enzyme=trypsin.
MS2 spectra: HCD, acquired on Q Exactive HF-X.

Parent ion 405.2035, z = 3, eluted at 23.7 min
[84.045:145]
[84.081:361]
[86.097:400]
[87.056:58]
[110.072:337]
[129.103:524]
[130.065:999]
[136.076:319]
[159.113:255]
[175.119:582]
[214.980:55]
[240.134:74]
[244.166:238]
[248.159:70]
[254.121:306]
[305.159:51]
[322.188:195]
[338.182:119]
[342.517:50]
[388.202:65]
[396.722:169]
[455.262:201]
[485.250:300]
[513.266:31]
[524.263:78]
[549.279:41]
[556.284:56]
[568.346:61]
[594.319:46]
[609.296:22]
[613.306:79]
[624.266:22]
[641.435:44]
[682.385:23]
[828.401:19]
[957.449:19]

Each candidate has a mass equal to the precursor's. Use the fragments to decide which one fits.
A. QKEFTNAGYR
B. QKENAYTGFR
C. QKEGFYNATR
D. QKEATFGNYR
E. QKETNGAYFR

Candidate E.

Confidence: 99%
Identified fragments: imm(E-H2O) = 84.045 | imm(K-NH3) = 84.081 | imm(N) = 87.056 | imm(Y) = 136.076 | y_1 = 175.119 | b_2-NH3 = 240.134 | y_2-NH3 = 305.159 | y_2 = 322.188 | y_3 = 485.250 | y_4 = 556.284 | y_5 = 613.306 | y_7 = 828.401 | y_8 = 957.449